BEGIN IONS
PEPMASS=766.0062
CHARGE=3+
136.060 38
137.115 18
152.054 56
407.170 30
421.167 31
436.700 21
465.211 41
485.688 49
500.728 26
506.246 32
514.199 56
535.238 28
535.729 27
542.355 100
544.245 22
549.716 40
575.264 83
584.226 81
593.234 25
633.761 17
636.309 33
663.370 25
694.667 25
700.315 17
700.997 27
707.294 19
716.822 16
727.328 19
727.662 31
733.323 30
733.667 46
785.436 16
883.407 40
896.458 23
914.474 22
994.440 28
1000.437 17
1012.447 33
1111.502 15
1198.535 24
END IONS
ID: MR[Label:13C(6)15N(4)]AHS[Phospho]PAEGASVESSS[Phospho]PGPK[Label:13C(6)15N(2)]K[Label:13C(6)15N(2)]
Certainty: 0.90
Other possibilities: MR[Label:13C(6)15N(4)]AHS[Phospho]PAEGASVESS[Phospho]SPGPK[Label:13C(6)15N(2)]K[Label:13C(6)15N(2)] (0.05)
Too few site-determining ions to place the modification firmly.
Modified residues: a heavy SILAC label on R2, phosphorylation on S5, phosphorylation on S16, a heavy SILAC label on K20 and a heavy SILAC label on K21
Elemental formula: C69[13C]18H146N20[15N]8O37P2S
Calculated monoisotopic mass: 2294.9966 Da
Precursor error: +0.1 ppm
From protein: Folliculin (FLCN, Q8NFG4)
Organism: Homo sapiens
Observed mass: 2294.997 Da
Order taken from the database: M1-H4, S5-A7, S14-S16, P17-K21
Fragment annotation (top candidate):
  542.36 y5
  575.26 b5-98
  584.23 b11-18^2
  514.20 b9^2
  485.69 b8^2
  733.67 parent-98^3+i
  465.21 b9-98^2
  549.72 b10^2
  883.41 y8
  1012.45 y9
  506.25 b4
  421.17 b7^2
  733.32 parent-98^3
  994.44 y9-18
  500.73 b10-98^2
  593.23 b11^2
  1198.54 y11
  914.47 y9-98
  544.25 b11-98^2
  436.70 b8-98^2
  707.29 b13^2
  137.12 y1-18
  633.76 b12-18^2
  1000.44 b10-98
  785.44 y8-98
  1111.50 y10

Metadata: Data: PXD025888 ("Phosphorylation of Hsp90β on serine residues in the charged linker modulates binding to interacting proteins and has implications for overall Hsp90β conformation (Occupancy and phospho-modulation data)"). The sample was sourced from Homo sapiens. Instrument of acquisition: Orbitrap Fusion.